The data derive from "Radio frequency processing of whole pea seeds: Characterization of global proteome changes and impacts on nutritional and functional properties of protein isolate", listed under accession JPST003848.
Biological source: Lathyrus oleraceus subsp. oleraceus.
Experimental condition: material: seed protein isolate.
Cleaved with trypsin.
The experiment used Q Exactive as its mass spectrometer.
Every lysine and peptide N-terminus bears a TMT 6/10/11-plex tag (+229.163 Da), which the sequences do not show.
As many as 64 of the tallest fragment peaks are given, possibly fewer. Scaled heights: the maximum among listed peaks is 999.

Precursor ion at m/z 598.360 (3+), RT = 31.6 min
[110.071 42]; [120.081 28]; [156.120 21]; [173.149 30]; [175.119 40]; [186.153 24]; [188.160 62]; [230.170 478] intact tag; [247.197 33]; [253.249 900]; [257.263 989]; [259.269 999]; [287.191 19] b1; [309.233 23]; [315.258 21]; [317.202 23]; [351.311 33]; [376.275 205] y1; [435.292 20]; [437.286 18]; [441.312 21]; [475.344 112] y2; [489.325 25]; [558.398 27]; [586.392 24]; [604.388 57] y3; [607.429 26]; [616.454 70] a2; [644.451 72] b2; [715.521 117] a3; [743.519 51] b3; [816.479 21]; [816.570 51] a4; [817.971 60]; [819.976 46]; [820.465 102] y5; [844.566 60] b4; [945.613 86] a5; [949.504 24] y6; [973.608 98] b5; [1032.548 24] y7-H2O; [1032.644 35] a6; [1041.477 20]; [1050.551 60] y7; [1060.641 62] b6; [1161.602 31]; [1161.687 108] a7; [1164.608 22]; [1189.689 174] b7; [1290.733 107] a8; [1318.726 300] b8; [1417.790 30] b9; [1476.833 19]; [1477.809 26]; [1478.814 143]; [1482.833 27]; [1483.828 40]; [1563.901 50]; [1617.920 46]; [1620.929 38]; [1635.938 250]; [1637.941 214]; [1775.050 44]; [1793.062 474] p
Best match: GKVTESEEVK
Posterior probability: 0.99
Other candidates: -
Chemical formula: C70[13C]12H140N15[15N]3O25
Backbone bonds with an ion: 9 of 9
Protein match: Low-temperature-induced 65 kDa protein (KIW84_012911, A0A9D5BIT4)
Taxon: Pisum sativum
Observed mass: 1792.058 Da
Order not shown by the fragments: none